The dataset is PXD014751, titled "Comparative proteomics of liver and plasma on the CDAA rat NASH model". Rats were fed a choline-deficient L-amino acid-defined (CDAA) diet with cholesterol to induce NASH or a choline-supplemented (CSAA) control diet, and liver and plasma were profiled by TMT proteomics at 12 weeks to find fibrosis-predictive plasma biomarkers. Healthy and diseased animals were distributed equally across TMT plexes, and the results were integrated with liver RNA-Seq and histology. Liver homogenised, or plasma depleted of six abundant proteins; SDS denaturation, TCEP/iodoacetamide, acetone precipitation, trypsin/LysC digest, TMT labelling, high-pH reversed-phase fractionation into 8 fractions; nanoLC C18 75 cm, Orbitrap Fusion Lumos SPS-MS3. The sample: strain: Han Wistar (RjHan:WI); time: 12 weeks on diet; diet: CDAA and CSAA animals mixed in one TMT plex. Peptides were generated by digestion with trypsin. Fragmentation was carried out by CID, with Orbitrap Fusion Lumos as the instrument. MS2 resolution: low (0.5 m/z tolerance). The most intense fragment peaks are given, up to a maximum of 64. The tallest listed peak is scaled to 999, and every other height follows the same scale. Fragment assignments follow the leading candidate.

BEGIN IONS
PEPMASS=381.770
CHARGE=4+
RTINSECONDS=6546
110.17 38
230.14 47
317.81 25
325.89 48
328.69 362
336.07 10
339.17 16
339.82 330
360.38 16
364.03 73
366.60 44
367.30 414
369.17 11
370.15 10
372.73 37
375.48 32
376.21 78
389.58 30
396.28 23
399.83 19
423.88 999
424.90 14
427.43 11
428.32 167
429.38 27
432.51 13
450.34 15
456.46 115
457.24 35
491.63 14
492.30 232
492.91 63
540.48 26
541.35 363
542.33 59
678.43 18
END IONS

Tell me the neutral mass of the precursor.
Neutral mass: 1523.051 Da; formula: (m/z − 1.00728) × 4.

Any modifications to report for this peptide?
Affirmative: a TMT 6/10/11-plex tag on the N-terminus, a TMT 6/10/11-plex tag on K6 and a TMT 6/10/11-plex tag on K7.

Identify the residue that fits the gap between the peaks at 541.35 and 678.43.
Subtraction gives 137.08, which matches the residue mass of histidine (H) (137.06).

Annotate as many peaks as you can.
110.17 imm. H; 328.69 y4^3+; 339.82 b4^2+; 367.30 y2^2+; 376.21 y1; 396.28 b5^2+; 423.88 y3^2+; 428.32 b2; 429.38 b2 isotope; 492.30 y4^2+; 541.35 b3; 542.33 b3 isotope; 678.43 b4

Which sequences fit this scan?
[TMT6plex]-VVIHLK[TMT6plex]K[TMT6plex] 99%

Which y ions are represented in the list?
y1, y2, y3 and y4.

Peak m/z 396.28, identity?
The annotation at m/z 396.28 is b5^2+, which stands for the first 5 residues (VVIHL), charge 2+.